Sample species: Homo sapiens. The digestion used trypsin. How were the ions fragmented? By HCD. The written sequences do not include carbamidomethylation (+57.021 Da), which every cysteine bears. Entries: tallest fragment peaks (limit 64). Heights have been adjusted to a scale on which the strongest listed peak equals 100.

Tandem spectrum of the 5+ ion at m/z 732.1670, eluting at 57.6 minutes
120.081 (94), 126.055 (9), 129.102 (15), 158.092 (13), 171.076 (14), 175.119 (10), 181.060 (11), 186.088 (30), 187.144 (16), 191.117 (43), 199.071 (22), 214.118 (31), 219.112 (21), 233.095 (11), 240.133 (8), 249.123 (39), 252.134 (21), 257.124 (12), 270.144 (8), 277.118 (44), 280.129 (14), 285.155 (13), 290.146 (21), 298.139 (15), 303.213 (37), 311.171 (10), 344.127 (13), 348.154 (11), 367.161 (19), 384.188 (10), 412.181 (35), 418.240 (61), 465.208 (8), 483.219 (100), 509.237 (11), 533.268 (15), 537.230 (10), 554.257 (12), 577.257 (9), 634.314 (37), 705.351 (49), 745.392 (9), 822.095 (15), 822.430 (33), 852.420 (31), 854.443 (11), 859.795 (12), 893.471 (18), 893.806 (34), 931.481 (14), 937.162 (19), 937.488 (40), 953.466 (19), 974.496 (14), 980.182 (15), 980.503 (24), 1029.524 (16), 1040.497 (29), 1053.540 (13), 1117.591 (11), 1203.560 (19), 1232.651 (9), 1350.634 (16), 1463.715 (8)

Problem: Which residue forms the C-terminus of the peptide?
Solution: Lysine [K].

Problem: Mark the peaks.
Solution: [(303.213, "y2 +RK"), (418.240, "y3 +D"), (533.268, "y4 +D"), (634.314, "y5 +T"), (705.351, "y6 +A"), (852.420, "y7 +F"), (953.466, "y8 +T"), (1040.497, "y9 +S"), (1203.560, "y10 +Y"), (1350.634, "y11 +F"), (1463.715, "y12 +L"), (1117.591, "y19++"), (745.392, "y19+++"), (822.095, "y21+++ +TE"), (859.795, "y22+++ +L"), (893.471, "y23+++ +T"), (129.102, "y1-H2O"), (199.071, "b2-H2O"), (298.139, "b3-H2O"), (412.181, "b4-H2O"), (483.219, "b5-H2O"), (554.257, "b6-H2O"), (158.092, "int. NA-CO"), (186.088, "int. NA"), (191.117, "int. AF-CO"), (214.118, "int. VN"), (219.112, "int. AF"), (233.095, "int. MT"), (249.123, "int. TF"), (257.124, "int. NAA"), (277.118, "int. FE"), (285.155, "int. VNA"), (348.154, "int. AFE"), (120.081, "imm(F)"), (822.430, "y21+++ isotope"), (893.806, "y23+++ isotope")]

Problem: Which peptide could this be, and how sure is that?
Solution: ESVNAAFEMTLTEGSKLEKKLFYSTFATDDRK
P(correct): 99%

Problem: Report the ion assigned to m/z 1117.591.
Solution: It is y19++ at m/z 1117.591: the last 19 residues (GSKLEKKLFYSTFATDDRK), charge 2+.

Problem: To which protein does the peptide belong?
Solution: Enoyl-CoA hydratase, mitochondrial (ECHS1, P30084), residues 242 to 273.

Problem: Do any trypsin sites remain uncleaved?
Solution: Number missed: 4, directly after K16, K19, K20 and R31.